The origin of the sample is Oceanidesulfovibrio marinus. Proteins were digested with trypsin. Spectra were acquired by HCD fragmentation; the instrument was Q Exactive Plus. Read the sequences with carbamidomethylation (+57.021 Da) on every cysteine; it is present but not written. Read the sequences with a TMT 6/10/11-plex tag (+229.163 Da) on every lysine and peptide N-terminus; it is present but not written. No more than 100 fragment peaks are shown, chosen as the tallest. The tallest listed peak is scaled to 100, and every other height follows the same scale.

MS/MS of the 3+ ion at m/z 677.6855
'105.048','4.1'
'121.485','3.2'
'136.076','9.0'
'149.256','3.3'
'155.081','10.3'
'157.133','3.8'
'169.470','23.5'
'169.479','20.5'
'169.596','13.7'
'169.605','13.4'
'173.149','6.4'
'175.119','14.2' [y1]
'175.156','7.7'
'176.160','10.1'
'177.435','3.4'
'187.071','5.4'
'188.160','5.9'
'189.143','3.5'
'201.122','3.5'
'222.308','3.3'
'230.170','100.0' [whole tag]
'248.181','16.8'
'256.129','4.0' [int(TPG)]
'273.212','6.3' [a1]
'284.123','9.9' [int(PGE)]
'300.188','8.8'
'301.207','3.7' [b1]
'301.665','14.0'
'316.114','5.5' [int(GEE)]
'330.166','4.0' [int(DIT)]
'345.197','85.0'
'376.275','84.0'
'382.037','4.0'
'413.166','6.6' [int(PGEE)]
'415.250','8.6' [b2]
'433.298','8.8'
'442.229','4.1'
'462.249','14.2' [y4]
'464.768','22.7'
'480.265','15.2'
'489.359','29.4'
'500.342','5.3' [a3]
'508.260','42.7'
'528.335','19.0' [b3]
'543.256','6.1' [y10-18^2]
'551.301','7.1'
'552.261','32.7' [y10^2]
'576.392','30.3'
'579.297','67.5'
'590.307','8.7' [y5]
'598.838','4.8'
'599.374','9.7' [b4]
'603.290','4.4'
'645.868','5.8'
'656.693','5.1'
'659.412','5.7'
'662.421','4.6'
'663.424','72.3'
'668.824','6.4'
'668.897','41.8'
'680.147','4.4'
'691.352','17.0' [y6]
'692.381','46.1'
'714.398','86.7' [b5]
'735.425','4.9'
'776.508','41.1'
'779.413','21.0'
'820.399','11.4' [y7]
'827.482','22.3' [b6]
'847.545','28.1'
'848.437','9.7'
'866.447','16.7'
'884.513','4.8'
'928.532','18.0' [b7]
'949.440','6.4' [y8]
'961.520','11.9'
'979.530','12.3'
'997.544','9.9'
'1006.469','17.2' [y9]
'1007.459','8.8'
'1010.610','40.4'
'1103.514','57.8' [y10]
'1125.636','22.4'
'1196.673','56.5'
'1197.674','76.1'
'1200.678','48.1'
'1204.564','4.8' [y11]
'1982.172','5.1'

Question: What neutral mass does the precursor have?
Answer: 2030.035 Da, calculated as (m/z − 1.00728) × 3.

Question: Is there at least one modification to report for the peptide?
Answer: None.

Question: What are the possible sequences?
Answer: {"ANLADITPGEETQGMVR": "99%"}
Likely co-fragmented peptide: DYALSSLK/2 at m/z 677.90, with y1 376.275, y2 489.359, b2 508.260, y3 576.392, b3 579.297, y4 663.424, b4 692.381, y5 776.508, b5 779.413, y6 847.545, b6 866.447, b7 979.530, y7 1010.610